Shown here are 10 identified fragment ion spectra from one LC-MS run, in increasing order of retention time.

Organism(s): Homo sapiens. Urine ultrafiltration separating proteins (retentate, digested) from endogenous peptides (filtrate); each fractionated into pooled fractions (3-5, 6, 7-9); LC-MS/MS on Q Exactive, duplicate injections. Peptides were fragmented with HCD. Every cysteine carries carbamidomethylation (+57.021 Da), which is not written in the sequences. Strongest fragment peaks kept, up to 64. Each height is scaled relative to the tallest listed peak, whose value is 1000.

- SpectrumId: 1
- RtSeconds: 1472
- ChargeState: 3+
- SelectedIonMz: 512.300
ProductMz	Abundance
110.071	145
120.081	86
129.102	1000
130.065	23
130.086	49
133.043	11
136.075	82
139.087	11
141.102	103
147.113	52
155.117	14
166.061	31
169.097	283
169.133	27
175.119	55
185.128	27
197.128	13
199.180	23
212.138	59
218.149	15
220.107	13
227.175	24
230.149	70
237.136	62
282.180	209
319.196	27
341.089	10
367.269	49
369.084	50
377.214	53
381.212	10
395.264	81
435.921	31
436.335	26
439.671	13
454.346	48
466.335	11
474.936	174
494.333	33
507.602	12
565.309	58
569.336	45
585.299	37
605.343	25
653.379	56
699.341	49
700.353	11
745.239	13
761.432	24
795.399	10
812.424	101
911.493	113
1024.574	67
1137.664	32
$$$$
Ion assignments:
129.102  y1-18
282.180  internal-PAL
110.071  immonium H
911.493  y8
812.424  y7
395.264  internal-PALL
230.149  b2
1024.574  y9
212.138  b2-18
653.379  y12^2+
147.113  y1
699.341  y6
130.086  y1-17
569.336  y10^2+
585.299  y5
494.333  internal-PALLV
1137.664  y10
435.921  y12^3+
319.196  y3
218.149  y2
381.212  b4-17
795.399  y7-17
First choice: TKPALLVLNHETAK (strong, 90%)
Molecular formula: C69H119N19O20

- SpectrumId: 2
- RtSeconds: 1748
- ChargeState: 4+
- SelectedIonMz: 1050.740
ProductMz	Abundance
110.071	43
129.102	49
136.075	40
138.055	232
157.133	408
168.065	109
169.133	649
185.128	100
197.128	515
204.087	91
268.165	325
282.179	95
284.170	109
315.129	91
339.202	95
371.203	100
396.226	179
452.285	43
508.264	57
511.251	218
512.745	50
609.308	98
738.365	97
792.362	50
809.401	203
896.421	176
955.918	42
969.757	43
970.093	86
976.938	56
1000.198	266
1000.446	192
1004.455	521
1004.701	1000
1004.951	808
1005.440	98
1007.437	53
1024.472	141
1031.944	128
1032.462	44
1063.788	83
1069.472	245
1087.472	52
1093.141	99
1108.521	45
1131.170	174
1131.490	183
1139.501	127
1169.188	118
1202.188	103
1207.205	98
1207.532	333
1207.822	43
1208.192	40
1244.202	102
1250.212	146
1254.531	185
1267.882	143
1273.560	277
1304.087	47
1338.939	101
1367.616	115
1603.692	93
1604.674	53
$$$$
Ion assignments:
1004.701  y36^4+ 13C
1004.951  y36^4+ 13C2
1004.455  y36^4+
157.133  a2
1207.532  y32^3+ 13C
268.165  internal-PVA
1273.560  y34^3+
1069.472  y28^3+
511.251  internal-PVAQD
809.401  y7
1254.531  y11
396.226  internal-PVAQ
896.421  y8
1131.170  y30^3+
1024.472  y9
1031.944  y18^2+
1139.501  y10
1367.616  y12
284.170  y2
1338.939  y36^3+
371.203  y3
185.128  b2
1093.141  y29^3+
1207.205  y32^3+
609.308  y5
738.365  y6
282.179  b3
1603.692  y28^2+
315.129  internal-AQD
970.093  y25^3+ 13C
508.264  y4
1007.437  y9-17
792.362  y7-17
512.745  y9^2+
129.102  y1-18
452.285  b5
969.757  y25^3+
110.071  immonium H
136.075  immonium Y
First choice: AIPVAQDLNAPSDWDSRGKDSYETSQLDDQSAETHSHK as its M+1 isotope (strong, 85%)
Molecular formula: C176H268N52O68

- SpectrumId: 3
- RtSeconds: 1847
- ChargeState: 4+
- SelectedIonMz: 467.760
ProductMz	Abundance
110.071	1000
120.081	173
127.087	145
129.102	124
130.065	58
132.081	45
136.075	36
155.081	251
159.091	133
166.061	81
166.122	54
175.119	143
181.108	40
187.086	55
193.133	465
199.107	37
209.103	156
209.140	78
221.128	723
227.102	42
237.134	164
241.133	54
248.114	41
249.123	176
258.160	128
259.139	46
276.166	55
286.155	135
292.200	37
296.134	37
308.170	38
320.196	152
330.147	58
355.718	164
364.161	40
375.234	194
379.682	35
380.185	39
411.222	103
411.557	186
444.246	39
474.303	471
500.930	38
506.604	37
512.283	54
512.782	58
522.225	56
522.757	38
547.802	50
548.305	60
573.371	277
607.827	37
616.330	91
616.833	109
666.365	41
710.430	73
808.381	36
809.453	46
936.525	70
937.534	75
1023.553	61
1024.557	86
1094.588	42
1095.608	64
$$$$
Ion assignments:
110.071  immonium H
474.303  y4
573.371  y5
375.234  y3
355.718  y6^2+
237.134  internal-VH
209.103  internal-HA
175.119  y1
286.155  internal-VW
159.091  immonium W
258.160  internal-VW-28
616.833  y11^2+ 13C
411.222  y11^3+
616.330  y11^2+
209.140  internal-VH-28
937.534  y8 13C
710.430  y6
936.525  y8
1023.553  y9
548.305  y10^2+ 13C
512.782  y9^2+ 13C
276.166  y2
512.283  y9^2+
547.802  y10^2+
259.139  y2-17
227.102  internal-PE
1094.588  y10
364.161  internal-PEH
181.108  internal-HA-28
444.246  y12^3+
308.170  internal-VHA
199.107  internal-PE-28
296.134  internal-HAS
First choice: [Acetyl]-PLVWVHASPEHVVVTR (very strong, 99%)
Molecular formula: C87H134N24O22

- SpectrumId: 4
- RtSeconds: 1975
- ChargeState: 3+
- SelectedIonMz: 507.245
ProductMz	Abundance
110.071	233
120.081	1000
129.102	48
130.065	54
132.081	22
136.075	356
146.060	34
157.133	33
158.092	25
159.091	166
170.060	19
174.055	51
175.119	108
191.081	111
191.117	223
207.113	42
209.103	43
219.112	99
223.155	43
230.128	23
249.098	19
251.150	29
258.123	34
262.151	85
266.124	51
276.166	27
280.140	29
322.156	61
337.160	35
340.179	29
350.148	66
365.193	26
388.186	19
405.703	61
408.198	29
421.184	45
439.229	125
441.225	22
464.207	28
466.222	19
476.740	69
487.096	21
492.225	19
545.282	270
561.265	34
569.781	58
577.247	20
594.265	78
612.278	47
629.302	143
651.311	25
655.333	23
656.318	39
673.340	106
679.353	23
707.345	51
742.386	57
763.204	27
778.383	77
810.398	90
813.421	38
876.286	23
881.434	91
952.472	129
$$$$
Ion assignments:
120.081  immonium F
136.075  immonium Y
545.282  y4
110.071  immonium H
191.117  a2
159.091  immonium W
952.472  y8
175.119  y1
673.340  y5
219.112  b2
881.434  y7
810.398  y6
262.151  y2
476.740  y8^2+
350.148  internal-YW
322.156  internal-YW-28
405.703  y6^2+
569.781  y9^2+
266.124  internal-HQ
421.184  internal-AYW
209.103  internal-AH
656.318  y5-17
337.160  internal-AHQ
561.265  y9-17^2+
258.123  internal-WA
280.140  internal-AAH
408.198  internal-AAHQ
158.092  y1-17
651.311  y10^2+
230.128  internal-WA-28
655.333  y5-18
441.225  y7^2+
492.225  internal-AYWA
466.222  internal-WAAH
First choice: FAYWAAHQPWSR (very strong, 99%)
Molecular formula: C74H94N20O16

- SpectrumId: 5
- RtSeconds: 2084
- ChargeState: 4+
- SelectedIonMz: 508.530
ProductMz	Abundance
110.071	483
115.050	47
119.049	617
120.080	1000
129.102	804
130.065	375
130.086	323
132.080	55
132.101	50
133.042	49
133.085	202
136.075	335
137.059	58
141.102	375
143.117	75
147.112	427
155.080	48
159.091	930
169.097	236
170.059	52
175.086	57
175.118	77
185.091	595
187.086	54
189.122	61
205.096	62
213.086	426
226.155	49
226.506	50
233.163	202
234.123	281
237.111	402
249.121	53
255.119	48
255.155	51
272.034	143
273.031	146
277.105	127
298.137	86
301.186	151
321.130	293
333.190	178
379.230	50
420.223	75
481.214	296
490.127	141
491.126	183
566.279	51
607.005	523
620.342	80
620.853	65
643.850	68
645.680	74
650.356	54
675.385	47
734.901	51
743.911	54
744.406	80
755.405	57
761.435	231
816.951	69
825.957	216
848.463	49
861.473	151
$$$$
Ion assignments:
159.091  immonium W
129.102  y1-18
185.091  a2
607.005  y16^3+
147.112  y1
213.086  b2
130.086  y1-17
761.435  y13^2+
825.957  y14^2+
333.190  y2
861.473  y15^2+
298.137  internal-PAE
620.342  y10^2+
420.223  y3
816.951  y14-18^2+
675.385  y11-18^2+
First choice: PDPAEGPKPRPAVWLSWK (strong, 90%)
Molecular formula: C96H143N25O24

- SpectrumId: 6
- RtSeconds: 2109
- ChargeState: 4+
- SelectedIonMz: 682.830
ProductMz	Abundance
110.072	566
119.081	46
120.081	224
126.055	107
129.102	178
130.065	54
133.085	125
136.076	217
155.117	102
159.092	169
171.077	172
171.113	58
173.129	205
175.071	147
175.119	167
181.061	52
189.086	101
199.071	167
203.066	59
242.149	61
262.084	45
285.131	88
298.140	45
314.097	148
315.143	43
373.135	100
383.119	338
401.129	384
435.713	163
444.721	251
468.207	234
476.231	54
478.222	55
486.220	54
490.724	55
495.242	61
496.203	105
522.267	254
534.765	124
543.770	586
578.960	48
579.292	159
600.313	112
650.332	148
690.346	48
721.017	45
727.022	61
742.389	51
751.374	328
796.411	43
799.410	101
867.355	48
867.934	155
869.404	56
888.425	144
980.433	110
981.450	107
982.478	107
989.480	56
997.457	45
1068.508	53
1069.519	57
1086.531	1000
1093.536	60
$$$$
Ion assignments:
1086.531  y9
543.770  y9^2+
110.072  immonium H
401.129  b4-18
751.374  y6
522.267  y4
444.721  y7^2+
120.081  immonium F
136.076  immonium Y
159.092  immonium W
175.119  y1
199.071  b2-18
435.713  y7-18^2+
579.292  y15^3+ 13C
867.934  y15^2+
650.332  y5
314.097  b3-18
175.071  internal-SD-28
888.425  y7
534.765  y9-18^2+
600.313  y10^2+
189.086  a2
799.410  y14^2+
495.242  y8^2+
242.149  internal-IQ
203.066  internal-SD
1069.519  y9-17
989.480  y8
1068.508  y9-18
742.389  y13^2+
578.960  y15^3+
315.143  internal-QW
First choice: ESDSIQWFHNGNLIPTHTQPSYR as its M+1 isotope (strong, 90%)
Molecular formula: C121H175N35O38

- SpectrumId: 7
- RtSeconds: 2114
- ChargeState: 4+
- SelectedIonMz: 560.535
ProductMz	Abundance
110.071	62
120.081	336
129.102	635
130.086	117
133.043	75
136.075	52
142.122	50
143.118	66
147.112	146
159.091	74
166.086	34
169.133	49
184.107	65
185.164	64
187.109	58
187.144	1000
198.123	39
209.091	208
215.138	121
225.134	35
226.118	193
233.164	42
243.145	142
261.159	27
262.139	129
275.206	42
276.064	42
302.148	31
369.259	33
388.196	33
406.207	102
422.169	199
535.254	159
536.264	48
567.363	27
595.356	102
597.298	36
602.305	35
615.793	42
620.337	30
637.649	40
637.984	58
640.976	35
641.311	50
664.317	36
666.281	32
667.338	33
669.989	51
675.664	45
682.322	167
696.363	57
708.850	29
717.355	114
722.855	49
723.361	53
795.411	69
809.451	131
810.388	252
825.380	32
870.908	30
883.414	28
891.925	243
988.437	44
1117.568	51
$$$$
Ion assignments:
187.144  a2
129.102  y1-18
120.081  immonium F
810.388  y12^2+
891.925  y13^2+
422.169  y3
226.118  internal-PQ
682.322  y5
535.254  y4
147.112  y1
243.145  internal-NK
262.139  y2
215.138  b2
130.086  y1-17
717.355  y11^2+
406.207  internal-NKY
133.043  immonium C(cam)
159.091  immonium W
795.411  y6
637.984  y14^3+ 13C
723.361  b11^2+ 13C
136.075  immonium Y
1117.568  y9
722.855  b11^2+
675.664  y15^3+
276.064  internal-CD
233.164  internal-IF-28
637.649  y14^3+
198.123  internal-PQ-28
664.317  y5-18
666.281  internal-YWCR
620.337  b5
883.414  y13-17^2+
261.159  internal-IF
First choice: TLNKYWCRPPQIFLCDK (very strong, 99%)
Molecular formula: C102H155N27O26S2

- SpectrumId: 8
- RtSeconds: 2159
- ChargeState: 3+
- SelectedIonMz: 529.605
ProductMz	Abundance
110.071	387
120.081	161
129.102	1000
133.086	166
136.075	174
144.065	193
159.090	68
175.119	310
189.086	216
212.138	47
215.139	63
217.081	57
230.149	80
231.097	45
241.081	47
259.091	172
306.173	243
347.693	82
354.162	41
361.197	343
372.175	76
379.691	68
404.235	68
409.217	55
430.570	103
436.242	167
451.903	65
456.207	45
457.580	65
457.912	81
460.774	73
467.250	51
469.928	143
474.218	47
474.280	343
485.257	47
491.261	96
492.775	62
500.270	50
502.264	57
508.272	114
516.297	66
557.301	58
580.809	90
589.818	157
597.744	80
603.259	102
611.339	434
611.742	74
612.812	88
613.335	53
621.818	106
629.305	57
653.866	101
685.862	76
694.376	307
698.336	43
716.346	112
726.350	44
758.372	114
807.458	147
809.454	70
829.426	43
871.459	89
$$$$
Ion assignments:
611.339  y4
110.071  immonium H
361.197  y2
474.280  y3
175.119  y1
694.376  y5-64
306.173  y4^2+
189.086  a2
259.091  internal-EE
589.818  y9-64^2+
807.458  y6-64
758.372  y5
508.272  p-64^3+
716.346  b6
621.818  y9^2+
603.259  b5
653.866  y10-64^2+
491.261  y11^3+
871.459  y6
612.812  y9-18^2+
347.693  y5-64^2+
457.912  y10^3+ 13C
230.149  internal-TK
372.175  internal-EEI
685.862  y10^2+
460.774  y7-64^2+
159.090  immonium W
379.691  y5^2+
457.580  y10^3+
492.775  y7^2+
557.301  y8^2+
217.081  b2
500.270  internal-KEEI
241.081  internal-EE-18
485.257  internal-EEIL
474.218  b4
212.138  internal-TK-18
231.097  internal-EE-28
456.207  b4-18
829.426  b7
698.336  b6-18
354.162  internal-EEI-18
First choice: DTKEEILM[Oxidation]HLWR (very strong, 99%)
Molecular formula: C70H111N19O21S

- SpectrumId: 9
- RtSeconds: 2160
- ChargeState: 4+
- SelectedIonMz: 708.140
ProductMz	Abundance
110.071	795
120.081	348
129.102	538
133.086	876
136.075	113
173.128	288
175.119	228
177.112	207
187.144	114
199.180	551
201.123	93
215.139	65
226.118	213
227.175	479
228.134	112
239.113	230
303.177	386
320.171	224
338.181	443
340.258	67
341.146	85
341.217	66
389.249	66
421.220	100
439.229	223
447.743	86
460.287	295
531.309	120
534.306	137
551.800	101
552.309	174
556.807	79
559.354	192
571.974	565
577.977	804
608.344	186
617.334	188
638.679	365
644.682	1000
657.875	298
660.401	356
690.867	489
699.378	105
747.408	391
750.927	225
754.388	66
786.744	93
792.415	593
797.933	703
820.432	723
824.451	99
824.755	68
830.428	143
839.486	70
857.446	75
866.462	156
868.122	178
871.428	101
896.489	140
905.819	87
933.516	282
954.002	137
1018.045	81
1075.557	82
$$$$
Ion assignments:
792.415  y22^3+
199.180  a2
227.175  b2
303.177  y3
120.081  immonium F
657.875  y12^2+
175.119  y1
750.927  y14^2+
608.344  y11^2+
868.122  y24^3+
866.462  b24^3+
830.428  y23^3+
896.489  y17^2+
954.002  y18^2+
551.800  y10^2+
824.451  y15^2+
905.819  y25^3+
341.146  internal-PQD
1075.557  y20^2+
1018.045  y19^2+
340.258  b3
341.217  internal-LLN
First choice: ILLNPQDKDGSFSVVITGLRKEDAGR as its M+1 isotope (strong, 90%)
Molecular formula: C123H206N36O40

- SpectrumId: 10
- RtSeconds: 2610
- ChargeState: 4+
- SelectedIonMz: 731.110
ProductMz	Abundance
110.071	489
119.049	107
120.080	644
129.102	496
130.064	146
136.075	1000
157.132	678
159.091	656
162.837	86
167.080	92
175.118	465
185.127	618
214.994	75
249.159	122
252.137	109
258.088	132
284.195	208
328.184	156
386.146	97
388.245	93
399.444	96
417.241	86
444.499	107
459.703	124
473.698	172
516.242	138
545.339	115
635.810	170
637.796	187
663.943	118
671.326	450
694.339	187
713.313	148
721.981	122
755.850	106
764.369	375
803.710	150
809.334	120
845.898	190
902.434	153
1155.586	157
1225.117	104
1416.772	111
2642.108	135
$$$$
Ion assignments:
136.075  immonium Y
157.132  a2
159.091  immonium W
185.127  b2
110.071  immonium H
175.118  y1
671.326  y11^2+
764.369  y12^2+
284.195  b3
845.898  y13^2+
635.810  y10^2+
1155.586  y9
328.184  internal-VLD
902.434  y14^2+
803.710  y19^3+
258.088  internal-PC
545.339  y4
755.850  y12-17^2+
386.146  internal-PCQ
417.241  y3
First choice: AIVLDPCQGYLYWADWDTHAKIER as its M+1 isotope (strong, 90%)
Molecular formula: C134H194N34O38S